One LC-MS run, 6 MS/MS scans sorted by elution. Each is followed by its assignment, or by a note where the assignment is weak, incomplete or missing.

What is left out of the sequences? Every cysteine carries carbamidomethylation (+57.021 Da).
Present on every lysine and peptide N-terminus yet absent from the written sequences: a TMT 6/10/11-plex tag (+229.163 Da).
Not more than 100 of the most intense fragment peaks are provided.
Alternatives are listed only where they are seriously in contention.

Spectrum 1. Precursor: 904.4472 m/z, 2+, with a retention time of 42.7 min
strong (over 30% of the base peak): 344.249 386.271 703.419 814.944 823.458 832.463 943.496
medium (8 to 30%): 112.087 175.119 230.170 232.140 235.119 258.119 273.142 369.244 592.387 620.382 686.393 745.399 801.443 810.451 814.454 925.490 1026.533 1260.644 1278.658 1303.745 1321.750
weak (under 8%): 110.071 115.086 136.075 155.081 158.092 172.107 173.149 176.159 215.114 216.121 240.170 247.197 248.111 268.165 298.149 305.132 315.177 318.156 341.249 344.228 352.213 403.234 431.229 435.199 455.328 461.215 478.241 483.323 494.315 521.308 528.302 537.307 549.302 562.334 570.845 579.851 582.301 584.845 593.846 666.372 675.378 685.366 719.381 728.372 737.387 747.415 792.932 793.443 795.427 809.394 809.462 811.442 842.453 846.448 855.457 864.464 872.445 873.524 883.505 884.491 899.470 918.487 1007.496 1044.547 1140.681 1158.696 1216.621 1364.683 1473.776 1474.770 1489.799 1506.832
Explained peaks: 110.071 is imm. H, 112.087 is imm. R-NH3, 136.075 is imm. Y, 158.092 is y1-NH3, 175.119 is y1, 215.114 is y2-NH3, 230.170 is whole tag, 232.140 is y2, 268.165 is int PGI, 315.177 is y3-CH4SO, 386.271 is b1, 431.229 is int PGIY, 455.328 is a2, 478.241 is y4-CH4SO, 483.323 is b2, 528.302 is b8-H3PO4^2+, 584.845 is b9-H3PO4^2+, 592.387 is a3, 620.382 is b3, 666.372 is b10-H3PO4^2+, 703.419 is b4-H3PO4, 745.399 is y7-CH4SO, 809.394 is y7, 846.448 is y8-CH4SO, 855.457 is p-H3PO4^2+, 872.445 is p-CH4SO^2+, 943.496 is y9-CH4SO, 1007.496 is y9
Top candidate: RPHT[+79.9663]PTPGIYM[+15.9949]GR [99%]
Theoretical neutral mass: 1806.8803 Da | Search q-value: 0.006 | Source protein: Transformer-2 protein homolog beta (TRA2B, P62995) | Position in protein: 198-210 | Observed mass: 1806.880 Da

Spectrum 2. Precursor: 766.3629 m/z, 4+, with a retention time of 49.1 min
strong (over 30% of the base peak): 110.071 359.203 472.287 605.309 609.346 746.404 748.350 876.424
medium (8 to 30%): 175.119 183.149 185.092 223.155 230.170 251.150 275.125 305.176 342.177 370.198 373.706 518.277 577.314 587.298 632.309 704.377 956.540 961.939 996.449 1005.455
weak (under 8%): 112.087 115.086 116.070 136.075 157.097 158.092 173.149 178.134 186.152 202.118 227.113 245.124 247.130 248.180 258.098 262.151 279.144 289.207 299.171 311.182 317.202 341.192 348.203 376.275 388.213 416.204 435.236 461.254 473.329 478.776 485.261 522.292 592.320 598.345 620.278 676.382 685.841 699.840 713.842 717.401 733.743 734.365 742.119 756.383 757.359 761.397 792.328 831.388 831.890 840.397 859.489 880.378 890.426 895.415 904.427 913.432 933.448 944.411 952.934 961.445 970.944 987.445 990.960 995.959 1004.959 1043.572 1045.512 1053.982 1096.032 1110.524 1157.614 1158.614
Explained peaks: 110.071 is imm. H, 112.087 is imm. R-NH3, 136.075 is imm. Y, 157.097 is int VG, 158.092 is y1-NH3, 175.119 is y1, 185.092 is int SP, 223.155 is int IH-CO, 230.170 is whole tag, 245.124 is y2-NH3, 247.130 is int HH-CO, 251.150 is int IH, 262.151 is y2, 275.125 is int HH, 289.207 is a1, 305.176 is y5^2+, 317.202 is b1, 341.192 is y3-H2O, 342.177 is y3-NH3, 348.203 is int PIH, 359.203 is y3, 373.706 is y6^2+, 435.236 is int SPIH, 461.254 is b3, 472.287 is y4, 478.776 is y8^2+, 485.261 is int PIHH, 518.277 is b4, 522.292 is y9^2+, 577.314 is a5, 587.298 is b5-H2O, 592.320 is y5-NH3, 598.345 is int PIHHI, 605.309 is b5, 609.346 is y5, 676.382 is a6, 704.377 is b6, 746.404 is y6, 748.350 is b14-H3PO4^2+, 761.397 is b7, 840.397 is b16-H3PO4^2+, 859.489 is y7, 876.424 is b8, 880.378 is b16-H2O^2+, 904.427 is b17-H3PO4^2+, 933.448 is b9, 944.411 is b17-H2O^2+, 956.540 is y8, 961.445 is b18-H3PO4^2+, 961.939 is b18-H3PO4^2+ 13C, 1004.959 is b19-H3PO4^2+, 1005.455 is b19-H3PO4^2+ 13C, 1043.572 is y9, 1157.614 is y10, 1158.614 is y10 13C
Top candidate: SGSGSVGN[+0.9840]GS[+79.9663]SRYSPSQNSPIHHIPSR [90%]
Theoretical neutral mass: 3061.4206 Da | Source protein: Bcl-2-associated transcription factor 1 (BCLAF1, Q9NYF8) | Position in protein: 272-298 | Observed mass: 3061.422 Da

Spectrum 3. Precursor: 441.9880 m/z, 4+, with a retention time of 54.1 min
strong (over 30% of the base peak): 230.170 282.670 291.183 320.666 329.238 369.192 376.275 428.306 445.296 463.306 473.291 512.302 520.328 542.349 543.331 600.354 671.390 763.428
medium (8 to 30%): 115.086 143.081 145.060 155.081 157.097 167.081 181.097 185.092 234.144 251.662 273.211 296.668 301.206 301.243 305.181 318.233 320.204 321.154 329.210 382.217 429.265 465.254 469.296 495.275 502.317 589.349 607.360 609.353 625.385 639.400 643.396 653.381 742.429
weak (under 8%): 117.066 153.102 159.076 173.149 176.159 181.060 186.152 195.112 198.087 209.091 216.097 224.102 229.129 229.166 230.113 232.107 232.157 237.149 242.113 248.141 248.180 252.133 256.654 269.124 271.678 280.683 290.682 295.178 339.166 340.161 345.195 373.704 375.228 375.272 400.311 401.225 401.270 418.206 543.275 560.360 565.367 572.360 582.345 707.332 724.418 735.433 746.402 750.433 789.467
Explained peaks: 224.102 is int GPS-H2O, 230.170 is whole tag, 232.157 is y2^2+, 242.113 is int GPS, 251.662 is y3-H2O^2+, 252.133 is int PPG, 273.211 is a1, 295.178 is y4-H2O^2+, 301.206 is b1, 339.166 is int PGPS, 376.275 is y1, 401.270 is a2, 429.265 is b2, 445.296 is y2-H2O, 463.306 is y2, 502.317 is y3-H2O, 512.302 is b3-H3PO4, 520.328 is y3, 589.349 is y4-H2O, 607.360 is y4, 609.353 is b4-H3PO4, 707.332 is b4, 763.428 is b6-H3PO4, 789.467 is y6-H2O
Top candidate: AQT[+79.9663]PPGPSLSGSK [90%]
Theoretical neutral mass: 1763.9225 Da | Observed mass: 1763.923 Da

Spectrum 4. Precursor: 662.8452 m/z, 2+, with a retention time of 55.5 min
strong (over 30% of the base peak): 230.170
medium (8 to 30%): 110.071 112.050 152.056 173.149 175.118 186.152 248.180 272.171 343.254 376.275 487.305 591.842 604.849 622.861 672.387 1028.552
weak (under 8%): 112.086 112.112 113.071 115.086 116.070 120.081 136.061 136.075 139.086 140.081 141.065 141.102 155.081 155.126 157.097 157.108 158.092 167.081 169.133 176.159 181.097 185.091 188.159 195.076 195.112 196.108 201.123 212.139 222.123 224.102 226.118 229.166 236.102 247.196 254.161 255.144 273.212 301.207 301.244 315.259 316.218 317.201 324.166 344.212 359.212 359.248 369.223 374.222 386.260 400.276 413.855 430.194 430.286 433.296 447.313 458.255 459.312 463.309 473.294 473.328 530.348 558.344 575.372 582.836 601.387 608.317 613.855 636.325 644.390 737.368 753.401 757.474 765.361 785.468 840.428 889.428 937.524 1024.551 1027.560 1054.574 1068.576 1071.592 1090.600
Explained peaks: 112.086 is imm. R-NH3, 157.108 is y1-H2O, 158.092 is y1-NH3, 175.118 is y1, 230.170 is whole tag, 254.161 is y2-H2O, 255.144 is y2-NH3, 272.171 is y2, 315.259 is a1, 343.254 is b1, 430.286 is b2, 459.312 is a3, 487.305 is b3, 530.348 is a4, 558.344 is b4, 613.855 is p-H3PO4^2+, 644.390 is a5, 672.387 is b5, 757.474 is a6, 785.468 is b6
Top candidate: LSGANLTS[+79.9663]PR [95%]
Theoretical neutral mass: 1323.6751 Da | Source protein: Serine/arginine repetitive matrix protein 2 (SRRM2, Q9UQ35) | Position in protein: 2375-2384 | Observed mass: 1323.676 Da

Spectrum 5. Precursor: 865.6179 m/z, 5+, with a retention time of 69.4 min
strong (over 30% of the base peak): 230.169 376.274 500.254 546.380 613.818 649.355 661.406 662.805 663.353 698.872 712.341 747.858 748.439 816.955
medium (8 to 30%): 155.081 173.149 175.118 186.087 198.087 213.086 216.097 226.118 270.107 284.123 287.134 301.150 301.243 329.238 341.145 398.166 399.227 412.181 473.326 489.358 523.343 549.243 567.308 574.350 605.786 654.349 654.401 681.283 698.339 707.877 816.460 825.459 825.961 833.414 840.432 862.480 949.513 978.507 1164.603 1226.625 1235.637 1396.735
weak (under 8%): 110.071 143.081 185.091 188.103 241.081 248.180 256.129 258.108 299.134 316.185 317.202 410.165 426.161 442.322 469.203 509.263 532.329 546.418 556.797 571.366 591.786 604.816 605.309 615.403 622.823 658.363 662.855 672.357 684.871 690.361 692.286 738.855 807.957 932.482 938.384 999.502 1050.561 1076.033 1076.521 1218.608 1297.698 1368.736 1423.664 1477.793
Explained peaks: 155.081 is int PG, 185.091 is int PD-CO, 186.087 is int QG, 188.103 is int TN-CO, 198.087 is int TN-H2O, 213.086 is int PD, 216.097 is int TN, 226.118 is int APG, 230.169 is whole tag, 258.108 is int EQ, 270.107 is int GPD, 284.123 is int PGE, 287.134 is int ANT, 317.202 is b1, 341.145 is int PDQ, 376.274 is y1, 398.166 is int QGPD, 399.227 is b6-H3PO4^2+, 412.181 is int PGEQ, 469.203 is int PGEQG, 489.358 is y2, 500.254 is b8-H3PO4^2+, 546.380 is y3, 549.243 is b8^2+, 556.797 is b9-H3PO4^2+, 574.350 is b3, 605.786 is b9^2+, 613.818 is b10-H3PO4^2+, 661.406 is y4, 662.805 is b10^2+, 663.353 is b11-H3PO4^2+, 698.872 is b12-H3PO4^2+, 712.341 is b11^2+, 738.855 is b12-H2O^2+, 747.858 is b12^2+, 748.439 is y5, 840.432 is b15-H3PO4^2+, 862.480 is y6, 932.482 is y7-NH3, 949.513 is y7, 999.502 is b8-H3PO4, 1050.561 is y8, 1164.603 is y9, 1218.608 is y10-NH3, 1226.625 is b10-H3PO4, 1235.637 is y10, 1396.735 is b12-H3PO4, 1423.664 is b11
Top candidate: STRPGS[+79.9663]SDINVAPGEQGPDQEETNTLVANTSNSN[+0.9840]GLK [90%]
Theoretical neutral mass: 4323.0546 Da | Source protein: Proton-coupled zinc antiporter SLC30A1 (SLC30A1, Q9Y6M5) | Position in protein: 167-203 | Observed mass: 4323.053 Da

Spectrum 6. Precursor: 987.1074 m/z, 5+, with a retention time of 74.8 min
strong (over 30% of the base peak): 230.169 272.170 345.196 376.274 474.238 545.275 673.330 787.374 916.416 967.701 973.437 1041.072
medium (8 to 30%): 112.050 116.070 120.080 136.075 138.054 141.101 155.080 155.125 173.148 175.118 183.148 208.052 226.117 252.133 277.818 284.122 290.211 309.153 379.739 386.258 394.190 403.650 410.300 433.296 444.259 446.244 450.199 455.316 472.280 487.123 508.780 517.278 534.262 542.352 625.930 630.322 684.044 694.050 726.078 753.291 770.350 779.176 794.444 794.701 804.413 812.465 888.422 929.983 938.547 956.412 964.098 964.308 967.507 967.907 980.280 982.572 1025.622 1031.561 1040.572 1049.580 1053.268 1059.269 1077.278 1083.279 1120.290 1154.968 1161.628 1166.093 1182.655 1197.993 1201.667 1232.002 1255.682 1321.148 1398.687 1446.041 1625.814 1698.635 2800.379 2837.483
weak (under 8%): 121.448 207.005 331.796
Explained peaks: 175.118 is y1, 226.117 is int GPA, 230.169 is whole tag, 272.170 is y2, 284.122 is int EGP, 345.196 is b1, 379.739 is y4^2+, 444.259 is y5^2+, 446.244 is a2, 474.238 is b2, 508.780 is y6^2+, 517.278 is a3, 545.275 is b3, 630.322 is y9^2+, 673.330 is b4, 770.350 is b5-NH3, 787.374 is b5, 812.465 is int PLKED, 888.422 is a6, 916.416 is b6, 956.412 is b7-NH3, 973.437 is b7, 1040.572 is y15-H3PO4^2+, 1041.072 is y15-H3PO4^2+ 13C, 1625.814 is y13-H3PO4
Top candidate: DEAQNEGPATESEAPLKEDGLLPKPLSS[+79.9663]GGEEEEKPR as its M+1 isotope [50%]; alternatively DEAQNEGPATESEAPLKEDGLLPKPLS[+79.9663]SGGEEEEKPR as its M+1 isotope [30%]; alternatively DEAQNEGPATES[+79.9663]EAPLKEDGLLPKPLSSGGEEEEKPR as its M+1 isotope [5%]; alternatively DEAQNEGPAT[+79.9663]ESEAPLKEDGLLPKPLSSGGEEEEKPR as its M+1 isotope [5%]
Source protein: Cell cycle and apoptosis regulator protein 2 (CCAR2, Q8N163) | Position in protein: 600-636 | Observed mass: 4930.501 Da (M+1 peak)

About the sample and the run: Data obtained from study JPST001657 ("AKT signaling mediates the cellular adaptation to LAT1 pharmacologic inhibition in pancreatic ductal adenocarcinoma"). The specimen is from Homo sapiens. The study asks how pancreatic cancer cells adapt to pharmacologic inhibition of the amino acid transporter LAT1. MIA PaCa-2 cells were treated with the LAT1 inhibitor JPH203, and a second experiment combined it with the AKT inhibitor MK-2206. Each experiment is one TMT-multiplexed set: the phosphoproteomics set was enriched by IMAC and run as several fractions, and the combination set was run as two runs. Cell lysates digested, labelled with tandem mass tags, phosphopeptides enriched by immobilized metal affinity chromatography (stepwise elution fractions); LC-MS/MS on a Q Exactive with MS2-based TMT quantitation. Digest: trypsin. The experiment used Q Exactive as its mass spectrometer.